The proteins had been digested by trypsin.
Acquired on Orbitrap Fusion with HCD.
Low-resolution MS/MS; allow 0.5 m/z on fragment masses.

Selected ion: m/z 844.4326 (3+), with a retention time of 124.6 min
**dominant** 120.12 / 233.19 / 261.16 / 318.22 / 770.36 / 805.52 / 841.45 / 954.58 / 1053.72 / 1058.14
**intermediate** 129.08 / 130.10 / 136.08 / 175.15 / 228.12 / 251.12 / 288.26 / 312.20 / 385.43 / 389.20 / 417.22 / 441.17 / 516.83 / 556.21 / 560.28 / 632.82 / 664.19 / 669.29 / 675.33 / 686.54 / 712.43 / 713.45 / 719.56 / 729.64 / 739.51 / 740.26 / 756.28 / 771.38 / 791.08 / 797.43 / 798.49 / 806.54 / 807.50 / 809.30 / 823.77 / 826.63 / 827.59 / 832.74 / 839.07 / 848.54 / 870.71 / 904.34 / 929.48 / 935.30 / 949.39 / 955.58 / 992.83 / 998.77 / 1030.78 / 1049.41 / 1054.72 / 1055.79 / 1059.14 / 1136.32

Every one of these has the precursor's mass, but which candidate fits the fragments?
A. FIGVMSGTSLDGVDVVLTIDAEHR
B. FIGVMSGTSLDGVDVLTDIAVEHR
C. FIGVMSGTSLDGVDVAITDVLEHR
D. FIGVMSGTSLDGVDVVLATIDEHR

Candidate D: FIGVMSGTSLDGVDVVLATIDEHR.

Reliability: firm
Fragment assignments:
  120.12 imm F
  175.15 y1+
  233.19 a2+
  261.16 b2+
  312.20 y2+
  318.22 b3+
  417.22 b4+
  441.17 y3+
  556.21 y4+
  632.82 b13++
  669.29 y5+
  712.43 y13++
  770.36 y6+
  771.38 y6+ 13C
  826.63 y15++
  841.45 y7+
  954.58 y8+
  955.58 y8+ 13C
  992.83 y19++
  1053.72 y9+
  1054.72 y9+ 13C
  1058.14 y20++
  1136.32 y22++